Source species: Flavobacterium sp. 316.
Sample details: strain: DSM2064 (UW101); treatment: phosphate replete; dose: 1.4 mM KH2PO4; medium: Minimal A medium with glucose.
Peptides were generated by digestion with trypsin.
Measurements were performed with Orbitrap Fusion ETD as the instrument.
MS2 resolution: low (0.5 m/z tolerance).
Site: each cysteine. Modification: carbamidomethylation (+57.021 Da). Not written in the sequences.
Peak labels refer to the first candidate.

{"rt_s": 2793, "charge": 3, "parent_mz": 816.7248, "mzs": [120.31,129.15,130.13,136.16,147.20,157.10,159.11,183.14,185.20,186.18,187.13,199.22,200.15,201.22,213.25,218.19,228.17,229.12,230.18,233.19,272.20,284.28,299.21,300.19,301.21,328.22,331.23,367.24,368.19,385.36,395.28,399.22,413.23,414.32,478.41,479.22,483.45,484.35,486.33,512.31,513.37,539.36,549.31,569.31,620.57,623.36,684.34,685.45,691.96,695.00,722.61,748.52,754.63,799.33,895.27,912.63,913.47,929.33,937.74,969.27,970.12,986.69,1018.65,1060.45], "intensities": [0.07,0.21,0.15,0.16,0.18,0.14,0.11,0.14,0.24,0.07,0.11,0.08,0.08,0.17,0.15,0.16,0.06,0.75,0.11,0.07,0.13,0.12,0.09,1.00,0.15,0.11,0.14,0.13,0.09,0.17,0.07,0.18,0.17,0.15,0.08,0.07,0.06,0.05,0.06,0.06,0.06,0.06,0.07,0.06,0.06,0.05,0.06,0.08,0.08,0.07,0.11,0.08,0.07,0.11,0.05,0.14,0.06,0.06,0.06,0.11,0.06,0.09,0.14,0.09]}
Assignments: 300.19 = b3+, 229.12 = b2+, 129.15 = y1-H2O+, 147.20 = y1+, 201.22 = a2+ or y2-NH3+, 413.23 = b4+, 218.19 = y2+, 331.23 = y3+, 1018.65 = y18++, 912.63 = y16++, 272.20 = a3+, 969.27 = y17++, 478.41 = y4+, 754.63 = y13++, 549.31 = y5+, 395.28 = b4-H2O+, 512.31 = b5+
First choice: IDAIVISTQHDDFDEEAAM[+15.9949]LAK
Chance of being right: 0.99
Also possible: none close
Mods: oxidation on M19 | Calculated monoisotopic mass: 2447.1526 Da | Precursor mass error: -0.0 ppm | Matched intensity: 45% | Bonds covered: 11 of 21 | Protein: S-adenosylmethionine synthase (metK, A0A444W366)